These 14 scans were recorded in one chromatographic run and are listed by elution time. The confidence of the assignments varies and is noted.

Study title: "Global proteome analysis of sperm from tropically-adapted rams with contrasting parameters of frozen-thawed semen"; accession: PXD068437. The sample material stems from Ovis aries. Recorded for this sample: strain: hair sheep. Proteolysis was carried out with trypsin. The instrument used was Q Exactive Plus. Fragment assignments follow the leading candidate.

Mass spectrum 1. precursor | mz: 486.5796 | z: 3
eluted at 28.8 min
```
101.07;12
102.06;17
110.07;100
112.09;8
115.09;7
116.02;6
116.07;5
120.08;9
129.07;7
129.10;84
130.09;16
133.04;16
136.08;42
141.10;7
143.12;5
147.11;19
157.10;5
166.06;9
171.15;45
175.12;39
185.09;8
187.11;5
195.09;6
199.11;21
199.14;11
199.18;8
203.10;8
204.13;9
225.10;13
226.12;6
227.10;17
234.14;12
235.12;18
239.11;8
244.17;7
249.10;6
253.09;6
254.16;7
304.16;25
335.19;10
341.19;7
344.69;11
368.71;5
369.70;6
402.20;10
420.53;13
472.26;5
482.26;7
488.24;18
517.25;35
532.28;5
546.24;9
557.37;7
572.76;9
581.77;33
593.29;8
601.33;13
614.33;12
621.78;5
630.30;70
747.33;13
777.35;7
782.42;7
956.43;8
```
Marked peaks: 175.12 (y1+ +R), 304.16 (y2+ +E), 532.28 (y4+ +VE), 344.69 (y5++ +R), 402.20 (y6++ +D), 517.25 (y8++ +TE), 581.77 (y9++ +E), 630.30 (y10++ +P), 420.53 (y10+++), 199.14 (b2+ +VV), 572.76 (y9-H2O++), 621.78 (y10-NH3++), 171.15 (a2+), 102.06 (Imm-E), 112.09 (Imm-R-NH3)
Interpretation: VVPETEDRVEER (99%)

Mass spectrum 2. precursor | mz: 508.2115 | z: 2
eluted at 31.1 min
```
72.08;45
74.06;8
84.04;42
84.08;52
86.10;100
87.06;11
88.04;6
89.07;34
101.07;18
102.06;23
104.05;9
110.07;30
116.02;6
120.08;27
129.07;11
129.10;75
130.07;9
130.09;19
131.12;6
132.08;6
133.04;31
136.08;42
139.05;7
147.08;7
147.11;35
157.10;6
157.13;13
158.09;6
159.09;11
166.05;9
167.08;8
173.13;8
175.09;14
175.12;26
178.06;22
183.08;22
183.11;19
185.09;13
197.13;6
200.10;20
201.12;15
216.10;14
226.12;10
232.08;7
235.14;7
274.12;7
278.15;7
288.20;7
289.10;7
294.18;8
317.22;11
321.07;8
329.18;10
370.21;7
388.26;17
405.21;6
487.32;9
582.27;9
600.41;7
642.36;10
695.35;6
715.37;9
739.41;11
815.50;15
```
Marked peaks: 147.11 (y1+ +K), 294.18 (y2+ +F), 582.27 (y4+ +C[Carbamidomethyl]Q), 695.35 (y5+ +L), 321.07 (b2+ +C[Carbamidomethyl]C[Carbamidomethyl]), 129.10 (y1-H2O+), 130.09 (y1-NH3+), 405.21 (y3-NH3+), 133.04 (a1+), 84.04 (Imm-Q-NH3), 84.08 (Imm-K-NH3), 86.10 (Imm-L/I), 101.07 (Imm-Q), 120.08 (Imm-F)
Interpretation: C[Carbamidomethyl]C[Carbamidomethyl]LC[Carbamidomethyl]QFK (50%)

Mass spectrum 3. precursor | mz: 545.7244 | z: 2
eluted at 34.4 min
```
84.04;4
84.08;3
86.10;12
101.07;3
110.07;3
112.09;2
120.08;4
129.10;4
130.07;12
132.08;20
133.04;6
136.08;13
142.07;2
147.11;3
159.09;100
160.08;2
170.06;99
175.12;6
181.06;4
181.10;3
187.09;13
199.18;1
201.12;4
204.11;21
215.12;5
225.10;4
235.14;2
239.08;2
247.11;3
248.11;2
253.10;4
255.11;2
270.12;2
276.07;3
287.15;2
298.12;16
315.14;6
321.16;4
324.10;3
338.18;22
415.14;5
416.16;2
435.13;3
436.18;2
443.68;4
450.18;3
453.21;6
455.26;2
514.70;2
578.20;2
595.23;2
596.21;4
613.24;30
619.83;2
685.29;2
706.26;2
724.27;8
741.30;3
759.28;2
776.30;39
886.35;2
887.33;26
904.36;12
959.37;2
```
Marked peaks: 338.18 (y2+ +RY), 453.21 (y3+ +D), 613.24 (y4+ +C[Carbamidomethyl]), 776.30 (y5+ +Y), 904.36 (y6+ +Q), 315.14 (b2+ +WQ), 321.16 (y2-NH3+), 436.18 (y3-NH3+), 595.23 (y4-H2O+), 596.21 (y4-NH3+), 759.28 (y5-NH3+), 886.35 (y6-H2O+), 887.33 (y6-NH3+), 443.68 (y6-H2O++), 298.12 (b2-NH3+), 287.15 (a2+), 276.07 (internal C[Carbamidomethyl]D), 324.10 (internal YC[Carbamidomethyl]), 84.04 (Imm-Q-NH3), 101.07 (Imm-Q), 112.09 (Imm-R-NH3), 133.04 (Imm-C(cam)), 136.08 (Imm-Y), 159.09 (Imm-W)
Interpretation: WQYC[Carbamidomethyl]DRY (99%)

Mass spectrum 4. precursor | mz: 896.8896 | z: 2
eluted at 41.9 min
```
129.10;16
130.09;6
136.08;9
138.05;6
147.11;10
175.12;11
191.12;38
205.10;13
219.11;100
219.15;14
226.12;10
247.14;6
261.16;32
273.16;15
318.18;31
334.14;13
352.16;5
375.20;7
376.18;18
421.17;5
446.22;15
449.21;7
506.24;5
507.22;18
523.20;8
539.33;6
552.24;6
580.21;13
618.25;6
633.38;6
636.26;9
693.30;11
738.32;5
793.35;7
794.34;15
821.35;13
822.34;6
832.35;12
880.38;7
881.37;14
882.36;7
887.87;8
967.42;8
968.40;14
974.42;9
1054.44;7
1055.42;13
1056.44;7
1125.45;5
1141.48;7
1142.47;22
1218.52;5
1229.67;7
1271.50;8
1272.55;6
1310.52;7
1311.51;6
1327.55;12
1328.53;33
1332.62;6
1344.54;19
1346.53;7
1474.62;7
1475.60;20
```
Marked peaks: 147.11 (y1+ +K), 261.16 (y2+ +N), 376.18 (y3+ +N[Deamidated]), 507.22 (y4+ +M), 636.26 (y5+ +E), 794.34 (y7+ +GT), 881.37 (y8+ +S), 968.40 (y9+ +S), 1055.42 (y10+ +S), 1142.47 (y11+ +S), 1271.50 (y12+ +E), 1328.53 (y13+ +G), 1475.60 (y14+ +F), 219.11 (b2+ +FA), 318.18 (b3+ +V), 129.10 (y1-H2O+), 130.09 (y1-NH3+), 618.25 (y5-H2O+), 1125.45 (y11-NH3+), 1310.52 (y13-H2O+), 1311.51 (y13-NH3+), 191.12 (a2+), 887.87 (parent-H2O++), 205.10 (internal FG), 247.14 (internal VF), 334.14 (internal FGE), 421.17 (internal FGES)
Interpretation: FAVFGESSSSGTEMN[Deamidated]NK (95%)

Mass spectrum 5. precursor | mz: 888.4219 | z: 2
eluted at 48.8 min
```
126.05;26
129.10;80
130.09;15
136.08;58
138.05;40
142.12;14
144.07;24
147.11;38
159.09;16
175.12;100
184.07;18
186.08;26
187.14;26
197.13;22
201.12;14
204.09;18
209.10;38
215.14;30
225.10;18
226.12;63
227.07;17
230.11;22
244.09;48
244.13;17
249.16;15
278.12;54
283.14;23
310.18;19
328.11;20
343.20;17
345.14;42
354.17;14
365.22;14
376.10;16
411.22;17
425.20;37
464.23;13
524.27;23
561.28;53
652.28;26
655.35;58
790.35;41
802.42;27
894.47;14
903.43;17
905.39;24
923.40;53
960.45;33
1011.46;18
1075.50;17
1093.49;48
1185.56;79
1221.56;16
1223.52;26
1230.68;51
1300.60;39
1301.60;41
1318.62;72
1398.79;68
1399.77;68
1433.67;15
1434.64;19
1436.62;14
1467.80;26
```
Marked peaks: 175.12 (y1+ +R), 464.23 (y3+ +AW[Dioxidation]), 923.40 (y7+), 1093.49 (y9+ +GL), 1221.56 (y10+ +Q), 1318.62 (y11+ +P), 215.14 (b2+ +IT), 343.20 (b3+ +Q), 905.39 (y7-H2O+), 1075.50 (y9-H2O+), 1300.60 (y11-H2O+), 1301.60 (y11-NH3+), 197.13 (b2-H2O+), 187.14 (a2+), 283.14 (internal PQG), 345.14 (internal TQD), 159.09 (Imm-W)
Interpretation: ITQDPQGLGSWEAW[Dioxidation]R (55%) or ITQDPQGLGSW[Dioxidation]EAWR (30%)
Positional isomers that this scan does not fully resolve.

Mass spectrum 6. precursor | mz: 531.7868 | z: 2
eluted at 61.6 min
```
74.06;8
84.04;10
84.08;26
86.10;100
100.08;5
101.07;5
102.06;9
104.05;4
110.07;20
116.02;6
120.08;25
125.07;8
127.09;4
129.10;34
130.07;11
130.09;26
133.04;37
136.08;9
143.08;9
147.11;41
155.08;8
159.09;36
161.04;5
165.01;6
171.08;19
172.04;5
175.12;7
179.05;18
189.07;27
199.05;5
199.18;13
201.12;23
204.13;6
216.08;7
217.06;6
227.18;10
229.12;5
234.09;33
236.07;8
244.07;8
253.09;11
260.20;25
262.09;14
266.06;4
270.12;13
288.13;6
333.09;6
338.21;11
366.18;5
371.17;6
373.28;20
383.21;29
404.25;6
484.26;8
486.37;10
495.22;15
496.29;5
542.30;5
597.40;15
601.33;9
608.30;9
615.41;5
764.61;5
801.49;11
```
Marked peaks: 147.11 (y1+ +K), 260.20 (y2+ +L), 373.28 (y3+ +L), 486.37 (y4+ +I), 615.41 (y5+ +T[Formyl]), 801.49 (y6+ +W), 262.09 (b2+ +C[Carbamidomethyl]T), 129.10 (y1-H2O+), 130.09 (y1-NH3+), 597.40 (y5-H2O+), 244.07 (b2-H2O+), 133.04 (a1+), 234.09 (a2+), 199.18 (internal IL-CO), 227.18 (internal IL), 270.12 (internal TW-H2O), 288.13 (internal TW), 542.30 (internal WT[Formyl]IL), 74.06 (Imm-T), 84.08 (Imm-K-NH3), 86.10 (Imm-L/I), 159.09 (Imm-W)
Interpretation: C[Carbamidomethyl]TWT[Formyl]ILLK (90%)

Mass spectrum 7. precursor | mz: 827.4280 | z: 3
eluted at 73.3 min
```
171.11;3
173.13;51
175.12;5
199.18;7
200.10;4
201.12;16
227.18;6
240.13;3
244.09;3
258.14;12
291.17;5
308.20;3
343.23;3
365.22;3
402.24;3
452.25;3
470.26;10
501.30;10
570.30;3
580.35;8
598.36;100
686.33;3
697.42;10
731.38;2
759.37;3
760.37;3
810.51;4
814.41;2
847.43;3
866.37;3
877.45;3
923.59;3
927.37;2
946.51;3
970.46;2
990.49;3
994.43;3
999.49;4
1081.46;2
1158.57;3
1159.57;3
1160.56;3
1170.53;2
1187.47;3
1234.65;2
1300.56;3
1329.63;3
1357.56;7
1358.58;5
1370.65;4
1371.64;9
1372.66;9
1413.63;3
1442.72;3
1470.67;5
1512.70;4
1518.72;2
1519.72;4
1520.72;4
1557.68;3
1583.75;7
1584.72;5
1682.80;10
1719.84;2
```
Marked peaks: 291.17 (y3+ +GSK), 501.30 (y5+ +PL), 598.36 (y6+ +P), 697.42 (y7+ +V), 810.51 (y8+ +L), 923.59 (y9+ +I), 201.12 (b2+ +TV), 258.14 (b3+ +G), 1557.68 (b14+), 990.49 (b18++), 580.35 (y6-H2O+), 240.13 (b3-H2O+), 1158.57 (b22-H2O++), 173.13 (a2+), 171.11 (internal GL), 199.18 (internal IL-CO), 200.10 (internal QA), 227.18 (internal IL), 244.09 (internal DQ), 308.20 (internal PPL), 365.22 (internal PPLG), 452.25 (internal PPLGS)
Interpretation: TVGLDQAEN[Deamidated]HQSFEILVPPLGSK (40%) or TVGLDQ[Deamidated]AENHQSFEILVPPLGSK (30%) or TVGLDQAENHQ[Deamidated]SFEILVPPLGSK (15%)
Positional isomers that this scan does not fully resolve.

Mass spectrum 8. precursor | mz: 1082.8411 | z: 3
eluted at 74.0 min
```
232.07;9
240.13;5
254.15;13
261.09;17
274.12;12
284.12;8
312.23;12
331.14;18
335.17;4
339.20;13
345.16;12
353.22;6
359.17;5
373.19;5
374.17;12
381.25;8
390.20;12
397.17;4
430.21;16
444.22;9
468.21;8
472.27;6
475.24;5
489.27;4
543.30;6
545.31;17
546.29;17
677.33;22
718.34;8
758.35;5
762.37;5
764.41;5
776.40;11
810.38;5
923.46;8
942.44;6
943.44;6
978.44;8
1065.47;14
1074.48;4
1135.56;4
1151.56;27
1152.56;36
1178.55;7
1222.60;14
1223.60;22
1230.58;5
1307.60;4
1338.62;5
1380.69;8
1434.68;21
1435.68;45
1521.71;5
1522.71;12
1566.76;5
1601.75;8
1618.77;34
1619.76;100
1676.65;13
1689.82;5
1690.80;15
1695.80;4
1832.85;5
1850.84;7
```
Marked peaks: 489.27 (y4+), 764.41 (y6+ +FQ), 1380.69 (y13+), 1566.76 (y15+ +AD), 1695.80 (y16+ +E), 1832.85 (y17+ +H), 1522.71 (y29-H2O++)
Interpretation: LAYFASGFNTGAVDHEADGSTNSGIFQINSR (60%)

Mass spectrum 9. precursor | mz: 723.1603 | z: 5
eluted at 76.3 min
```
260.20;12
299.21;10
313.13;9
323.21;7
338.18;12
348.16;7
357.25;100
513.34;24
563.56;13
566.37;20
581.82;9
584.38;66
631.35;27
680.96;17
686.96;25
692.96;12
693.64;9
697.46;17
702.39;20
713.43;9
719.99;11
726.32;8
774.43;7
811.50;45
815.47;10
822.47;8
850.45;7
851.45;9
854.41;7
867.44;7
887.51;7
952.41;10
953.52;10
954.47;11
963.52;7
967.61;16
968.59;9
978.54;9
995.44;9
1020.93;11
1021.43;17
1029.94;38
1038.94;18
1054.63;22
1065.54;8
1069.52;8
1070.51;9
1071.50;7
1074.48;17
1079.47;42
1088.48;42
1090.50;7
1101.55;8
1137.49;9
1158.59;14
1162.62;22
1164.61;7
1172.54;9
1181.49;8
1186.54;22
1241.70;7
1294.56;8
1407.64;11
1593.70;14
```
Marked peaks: 260.20 (y2+ +LK), 357.25 (y3+ +P), 513.34 (y5+ +GV), 584.38 (y6+ +A), 697.46 (y7+ +I), 811.50 (y8+ +N), 1054.63 (y11+ +SGV), 338.18 (b3+ +SIH), 1294.56 (b11+), 1407.64 (b12+ +L), 1593.70 (b14+ +GE), 995.44 (b18++), 1038.94 (b19++ +S), 692.96 (b19+++), 1088.48 (b20++ +V), 1186.54 (b22++ +PV), 1065.54 (y21-H2O++), 1029.94 (b19-H2O++), 1079.47 (b20-H2O++)
Interpretation: SIHSESC[Carbamidomethyl]HGWILGEHGDSSVPVWSGVNIAGVPLK (90%)

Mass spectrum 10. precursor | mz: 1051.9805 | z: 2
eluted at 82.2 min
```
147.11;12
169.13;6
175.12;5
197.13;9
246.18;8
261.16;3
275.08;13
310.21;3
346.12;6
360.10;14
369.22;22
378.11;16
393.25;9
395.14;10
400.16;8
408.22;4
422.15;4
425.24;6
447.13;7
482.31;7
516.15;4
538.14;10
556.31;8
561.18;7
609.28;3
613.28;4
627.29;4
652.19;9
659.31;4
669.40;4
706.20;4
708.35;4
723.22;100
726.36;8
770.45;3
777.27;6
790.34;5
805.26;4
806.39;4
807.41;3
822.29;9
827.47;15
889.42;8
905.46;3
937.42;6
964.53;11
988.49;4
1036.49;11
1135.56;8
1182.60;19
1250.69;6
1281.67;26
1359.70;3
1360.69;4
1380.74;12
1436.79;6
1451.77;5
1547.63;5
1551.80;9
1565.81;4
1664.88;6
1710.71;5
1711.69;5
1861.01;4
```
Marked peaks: 147.11 (y1+ +K), 246.18 (y2+ +V), 393.25 (y3+ +F), 556.31 (y4+ +Y), 669.40 (y5+ +L), 770.45 (y6+ +T), 827.47 (y7+ +G), 964.53 (y8+ +H), 1182.60 (y10+ +MS), 1281.67 (y11+ +V), 1380.74 (y12+ +V), 1451.77 (y13+ +A), 1565.81 (y14+ +N), 378.11 (b3+ +C[Pyro-carbamidomethyl]SF), 538.14 (b4+ +C[Carbamidomethyl]), 652.19 (b5+ +N), 723.22 (b6+ +A), 822.29 (b7+ +V), 1547.63 (b14+), 1710.71 (b15+ +Y), 360.10 (b3-H2O+), 706.20 (b6-NH3+), 805.26 (b7-NH3+), 275.08 (internal C[Carbamidomethyl]N), 346.12 (internal C[Carbamidomethyl]NA), 395.14 (internal SFC[Carbamidomethyl]), 422.15 (internal FC[Carbamidomethyl]N)
Interpretation: C[Pyro-carbamidomethyl]SFC[Carbamidomethyl]NAVVMSHGTLYFVK (70%)

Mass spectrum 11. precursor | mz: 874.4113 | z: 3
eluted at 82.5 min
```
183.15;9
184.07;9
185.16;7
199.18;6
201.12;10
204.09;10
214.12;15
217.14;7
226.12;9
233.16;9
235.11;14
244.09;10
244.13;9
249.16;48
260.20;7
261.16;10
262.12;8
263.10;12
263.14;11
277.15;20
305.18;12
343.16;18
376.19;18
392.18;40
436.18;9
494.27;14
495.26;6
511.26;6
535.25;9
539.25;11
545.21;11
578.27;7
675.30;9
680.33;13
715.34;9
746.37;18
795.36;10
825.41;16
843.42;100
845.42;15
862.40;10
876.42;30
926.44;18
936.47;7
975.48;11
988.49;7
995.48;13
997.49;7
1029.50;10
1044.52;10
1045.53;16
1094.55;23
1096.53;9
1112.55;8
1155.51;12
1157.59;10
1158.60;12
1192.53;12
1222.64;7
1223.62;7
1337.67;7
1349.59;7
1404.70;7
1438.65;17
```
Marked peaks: 305.18 (y3+ +SAK), 578.27 (y6+ +TGD), 746.37 (y8+ +PA), 843.42 (y9+ +P), 1192.53 (y12+ +PAT[Phospho]), 277.15 (b2+ +YL), 392.18 (b3+ +D), 539.25 (b4+ +F), 201.12 (y2-NH3+), 825.41 (y9-H2O+), 997.49 (y11-H3PO4+), 1094.55 (y12-H3PO4+), 1222.64 (y13-H3PO4+), 1337.67 (y14-H3PO4+), 936.47 (y19-H3PO4++), 249.16 (a2+), 214.12 (internal NV), 233.16 (internal FL-CO), 235.11 (internal SF), 244.13 (internal DK), 261.16 (internal FL), 262.12 (internal FN), 263.10 (internal DF), 376.19 (internal LDF), 436.18 (internal SSFN)
Interpretation: YLDFLSSFNVDKPAT[Phospho]PPATGDSAK (98%)

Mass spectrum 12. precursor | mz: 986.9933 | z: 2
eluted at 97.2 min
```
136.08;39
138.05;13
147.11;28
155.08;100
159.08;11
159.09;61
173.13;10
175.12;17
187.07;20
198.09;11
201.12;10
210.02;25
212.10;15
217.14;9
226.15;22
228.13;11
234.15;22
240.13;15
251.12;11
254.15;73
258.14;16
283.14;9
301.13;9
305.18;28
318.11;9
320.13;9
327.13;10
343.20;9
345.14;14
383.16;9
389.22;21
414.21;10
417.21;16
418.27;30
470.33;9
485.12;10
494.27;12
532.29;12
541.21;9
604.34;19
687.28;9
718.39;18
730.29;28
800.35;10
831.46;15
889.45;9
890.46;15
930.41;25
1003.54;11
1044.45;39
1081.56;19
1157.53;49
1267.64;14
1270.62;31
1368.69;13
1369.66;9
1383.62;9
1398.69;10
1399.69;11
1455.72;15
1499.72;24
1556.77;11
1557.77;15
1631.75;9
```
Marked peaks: 147.11 (y1+ +K), 234.15 (y2+ +S), 305.18 (y3+ +A), 418.27 (y4+ +I), 604.34 (y5+ +W), 718.39 (y6+ +N), 831.46 (y7+ +L), 1081.56 (y9+ +SY), 1267.64 (y10+ +W), 1368.69 (y11+ +T), 1455.72 (y12+ +S), 1556.77 (y13+ +T), 155.08 (b2+ +PG), 254.15 (b3+ +V), 417.21 (b4+ +Y), 532.29 (y9-H2O++), 226.15 (a3+), 389.22 (a4+), 159.08 (internal AS), 228.13 (internal LN), 301.13 (internal NW), 414.21 (internal LNW), 136.08 (Imm-Y), 159.09 (Imm-W), 1557.77 (y13+ iso1)
Interpretation: PGVYTSTWSYLNWIASK (99%)

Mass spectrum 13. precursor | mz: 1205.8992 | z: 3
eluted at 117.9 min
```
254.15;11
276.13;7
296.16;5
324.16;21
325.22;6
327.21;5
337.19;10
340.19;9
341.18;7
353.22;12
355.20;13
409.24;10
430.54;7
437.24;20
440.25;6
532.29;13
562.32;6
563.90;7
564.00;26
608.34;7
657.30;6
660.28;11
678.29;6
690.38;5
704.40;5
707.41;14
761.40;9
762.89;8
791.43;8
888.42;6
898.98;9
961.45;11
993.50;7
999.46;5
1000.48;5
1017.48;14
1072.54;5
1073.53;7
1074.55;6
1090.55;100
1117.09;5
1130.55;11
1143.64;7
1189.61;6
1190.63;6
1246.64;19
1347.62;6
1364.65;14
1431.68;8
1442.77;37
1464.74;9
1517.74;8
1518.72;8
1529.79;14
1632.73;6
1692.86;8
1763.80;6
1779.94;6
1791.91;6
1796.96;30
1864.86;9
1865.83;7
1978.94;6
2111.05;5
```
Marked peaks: 1074.55 (y8+), 1517.74 (y12+), 1763.80 (y14+ +MD), 1864.86 (y15+ +T)
Interpretation: EMAATTLSGLLQC[Carbamidomethyl]NFLTMDSPMQIHFEQLC[Carbamidomethyl]K isolated at M+1 (55%)

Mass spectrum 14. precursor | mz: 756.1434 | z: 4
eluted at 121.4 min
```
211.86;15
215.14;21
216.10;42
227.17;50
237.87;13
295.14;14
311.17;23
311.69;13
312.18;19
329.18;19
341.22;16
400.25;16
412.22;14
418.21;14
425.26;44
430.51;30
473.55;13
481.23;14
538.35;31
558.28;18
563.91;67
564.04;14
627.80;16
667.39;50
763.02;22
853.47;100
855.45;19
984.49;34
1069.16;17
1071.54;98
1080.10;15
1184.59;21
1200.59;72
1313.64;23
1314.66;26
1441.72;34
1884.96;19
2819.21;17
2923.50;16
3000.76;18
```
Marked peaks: 312.18 (y2+ +HR), 425.26 (y3+ +L), 538.35 (y4+ +I), 667.39 (y5+ +E), 853.47 (y6+ +W), 1071.54 (y8+ +SM), 1200.59 (y9+ +E), 1441.72 (y12+ +GAL), 227.17 (b2+ +II), 341.22 (b3+ +N), 215.14 (internal TL), 216.10 (internal NT), 311.17 (internal INT-H2O), 329.18 (internal INT)
Interpretation: IINTLTSQEHTLEVGALESMWEILHR isolated at M+1 (90%)